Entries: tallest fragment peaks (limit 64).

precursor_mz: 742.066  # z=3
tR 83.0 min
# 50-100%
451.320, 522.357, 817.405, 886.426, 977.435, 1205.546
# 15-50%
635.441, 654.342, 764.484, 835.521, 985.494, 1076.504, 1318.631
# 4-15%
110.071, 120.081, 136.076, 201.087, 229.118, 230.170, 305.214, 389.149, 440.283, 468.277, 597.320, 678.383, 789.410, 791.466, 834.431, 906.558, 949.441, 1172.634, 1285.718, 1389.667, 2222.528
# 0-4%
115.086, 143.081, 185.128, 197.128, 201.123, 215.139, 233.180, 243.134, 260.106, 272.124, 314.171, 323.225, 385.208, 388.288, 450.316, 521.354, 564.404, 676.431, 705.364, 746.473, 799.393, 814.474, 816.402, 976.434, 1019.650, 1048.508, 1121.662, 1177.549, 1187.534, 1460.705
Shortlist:
* (+304.21)-YEGYC(+57.02)VELAAEIAK(+304.21), probability 99%
Mods: a TMTpro tag on the N-terminus, carbamidomethylation on C5 and a TMTpro tag on K14; Bond coverage: 13 of 13; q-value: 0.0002; Protein match: Glutamate receptor 1 (Gria1, P19490); Location: 435-448; Observed mass: 2223.176 Da
Peak annotations: int(AA-CO) (115.086), Imm-Y (136.076), int(AA) (143.081), int(LA) (185.128), int(AE) (201.087), int(VE-CO) (201.123), int(EL-CO) (215.139), int(VE) (229.118), int(EL) (243.134), int(C(+57.02)V) (260.106), int(AAE) (272.124), intact tag (305.214), int(ELA) (314.171), int(ELAA) (385.208), int(C(+57.02)VE) (389.149), a1 (440.283), y1 (451.320), b1 (468.277), y2 (522.357), b2 (597.320), y3 (635.441), b3 (654.342), y4-H2O (746.473), y4 (764.484), a4 (789.410), b4-H2O (799.393), b4 (817.405), y5 (835.521), y6 (906.558), a5 (949.441), b5 (977.435), y7 (1019.650), a6 (1048.508), b6 (1076.504), a7 (1177.549), b7-H2O (1187.534), b7 (1205.546), b8 (1318.631), b9 (1389.667), b10 (1460.705)

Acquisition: Origin (species): Rattus norvegicus. Sample details: material: hippocampus; time: young adult (8 weeks old at start); tmt mix: ethanol gavage and water gavage rats; fraction: 22. Protein cleavage by trypsin. Analysis was carried out on Q Exactive HF.